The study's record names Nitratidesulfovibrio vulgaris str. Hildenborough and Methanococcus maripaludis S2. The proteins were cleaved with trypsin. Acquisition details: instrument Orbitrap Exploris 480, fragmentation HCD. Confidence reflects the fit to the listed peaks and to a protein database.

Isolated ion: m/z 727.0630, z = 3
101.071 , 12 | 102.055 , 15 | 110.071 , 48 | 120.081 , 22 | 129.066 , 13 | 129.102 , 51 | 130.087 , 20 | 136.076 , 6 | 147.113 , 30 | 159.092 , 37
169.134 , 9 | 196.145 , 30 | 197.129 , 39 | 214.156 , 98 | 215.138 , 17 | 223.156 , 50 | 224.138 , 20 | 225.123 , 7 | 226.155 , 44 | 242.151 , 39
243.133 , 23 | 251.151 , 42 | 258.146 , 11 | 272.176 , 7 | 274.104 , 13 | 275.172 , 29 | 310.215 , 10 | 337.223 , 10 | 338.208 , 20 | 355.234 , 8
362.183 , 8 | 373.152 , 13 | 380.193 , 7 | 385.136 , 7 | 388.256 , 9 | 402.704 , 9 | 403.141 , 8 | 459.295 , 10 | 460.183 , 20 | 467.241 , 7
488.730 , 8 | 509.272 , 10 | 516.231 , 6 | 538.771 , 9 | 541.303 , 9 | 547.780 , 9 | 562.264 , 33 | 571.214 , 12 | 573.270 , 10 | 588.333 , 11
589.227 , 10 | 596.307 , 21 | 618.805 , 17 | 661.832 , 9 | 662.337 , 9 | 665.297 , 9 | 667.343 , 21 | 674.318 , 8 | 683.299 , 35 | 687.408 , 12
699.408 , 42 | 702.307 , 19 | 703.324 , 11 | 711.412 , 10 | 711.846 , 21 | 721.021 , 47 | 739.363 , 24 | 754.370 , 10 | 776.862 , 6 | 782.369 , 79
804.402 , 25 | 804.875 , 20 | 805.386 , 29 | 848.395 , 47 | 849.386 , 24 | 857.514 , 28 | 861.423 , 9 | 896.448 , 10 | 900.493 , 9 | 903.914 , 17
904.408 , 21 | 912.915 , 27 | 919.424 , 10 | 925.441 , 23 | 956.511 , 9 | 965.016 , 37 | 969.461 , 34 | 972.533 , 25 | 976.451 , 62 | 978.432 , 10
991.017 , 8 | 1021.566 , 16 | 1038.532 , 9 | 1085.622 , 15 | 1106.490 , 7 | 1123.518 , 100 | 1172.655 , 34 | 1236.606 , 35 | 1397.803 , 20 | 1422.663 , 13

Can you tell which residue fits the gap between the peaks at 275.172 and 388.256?
The spacing comes out at 113.084. That corresponds to leucine or isoleucine (L/I), residue mass 113.084.

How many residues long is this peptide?
21 residues.

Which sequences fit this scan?
HIESSEVPKSLDGLVEAIGAK (99%)

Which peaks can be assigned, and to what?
{"147.113": "y1", "275.172": "y3", "388.256": "y4", "459.295": "y5", "588.333": "y6", "687.408": "y7", "857.514": "y9", "972.533": "y10", "1085.622": "y11", "1172.655": "y12", "1397.803": "y14", "699.408": "y14^2", "900.493": "y18^2", "965.016": "y19^2", "1021.566": "y20^2", "251.151": "b2", "380.193": "b3", "683.299": "b6", "782.369": "b7", "547.780": "b10^2", "661.832": "b12^2", "896.448": "b17^2", "129.102": "y1-H2O", "130.087": "y1-NH3", "258.146": "y3-NH3", "956.511": "y19-NH3^2", "362.183": "b3-H2O", "665.297": "b6-H2O", "861.423": "b8-H2O", "538.771": "b10-H2O^2", "223.156": "a2", "754.370": "a7", "541.303": "PKSLD internal", "102.055": "E immonium", "110.071": "H immonium", "662.337": "b12^2+i"}
Apparently also in the isolation window: QIIESGEWIFGDHASSFQK (3+, m/z 727.02): b2 242.151, b3 355.234, y4 509.272, y5 596.307, y6 667.343, y7 804.402, y8 919.424, y9 976.451, y10 1123.518, y11 1236.606